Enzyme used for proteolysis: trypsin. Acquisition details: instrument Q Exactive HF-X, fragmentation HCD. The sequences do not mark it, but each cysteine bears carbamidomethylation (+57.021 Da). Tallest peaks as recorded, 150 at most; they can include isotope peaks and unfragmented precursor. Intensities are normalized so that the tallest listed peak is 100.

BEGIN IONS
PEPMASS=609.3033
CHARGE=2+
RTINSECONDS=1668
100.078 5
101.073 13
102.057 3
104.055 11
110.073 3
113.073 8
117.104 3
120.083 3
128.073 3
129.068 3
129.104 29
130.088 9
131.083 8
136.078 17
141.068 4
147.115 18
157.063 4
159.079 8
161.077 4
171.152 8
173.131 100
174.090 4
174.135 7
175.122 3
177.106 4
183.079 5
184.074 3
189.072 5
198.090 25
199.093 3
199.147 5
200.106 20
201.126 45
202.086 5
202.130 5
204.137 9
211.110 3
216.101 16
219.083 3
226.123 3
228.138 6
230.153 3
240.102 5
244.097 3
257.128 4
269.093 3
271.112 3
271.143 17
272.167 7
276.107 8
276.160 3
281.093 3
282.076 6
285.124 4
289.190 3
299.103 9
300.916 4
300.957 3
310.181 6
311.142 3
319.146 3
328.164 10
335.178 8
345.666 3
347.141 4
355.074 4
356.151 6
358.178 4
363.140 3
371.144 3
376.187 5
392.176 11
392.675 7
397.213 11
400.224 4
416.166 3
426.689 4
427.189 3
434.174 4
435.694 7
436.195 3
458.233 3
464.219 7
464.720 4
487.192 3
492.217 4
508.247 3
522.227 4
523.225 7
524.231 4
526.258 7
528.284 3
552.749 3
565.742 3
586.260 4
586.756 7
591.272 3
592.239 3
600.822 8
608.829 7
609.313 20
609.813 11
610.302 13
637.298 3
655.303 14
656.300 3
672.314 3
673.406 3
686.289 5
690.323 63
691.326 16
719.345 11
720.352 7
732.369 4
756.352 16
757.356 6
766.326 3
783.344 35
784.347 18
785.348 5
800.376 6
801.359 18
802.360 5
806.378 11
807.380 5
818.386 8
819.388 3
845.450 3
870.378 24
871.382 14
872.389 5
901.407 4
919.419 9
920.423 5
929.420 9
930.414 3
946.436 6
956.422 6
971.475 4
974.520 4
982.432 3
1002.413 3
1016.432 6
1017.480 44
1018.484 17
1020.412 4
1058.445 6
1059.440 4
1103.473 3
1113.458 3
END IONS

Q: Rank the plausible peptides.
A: TVAQQPEEMGK (0.99)

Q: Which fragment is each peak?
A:
Imm-Q 101.073
Imm-E 102.057
Imm-M 104.055
y1-H2O 129.104
y1-NH3 130.088
y1 147.115
a2 173.131
a2 iso1 174.135
b2 201.126
b2 iso1 202.130
y2 204.137
b3 272.167
internal AQQ 328.164
y3 335.178
y6++ 345.666
internal PEE 356.151
b4 400.224
y4 464.219
internal PEEM 487.192
b5 528.284
y6-H2O 672.314
y6 690.323
y6 iso1 691.326
y7-H2O 800.376
y7-NH3 801.359
y7-NH3 iso1 802.360
y7 818.386
y7 iso1 819.388
y8-NH3 929.420
y8 946.436
y9 1017.480
y9 iso1 1018.484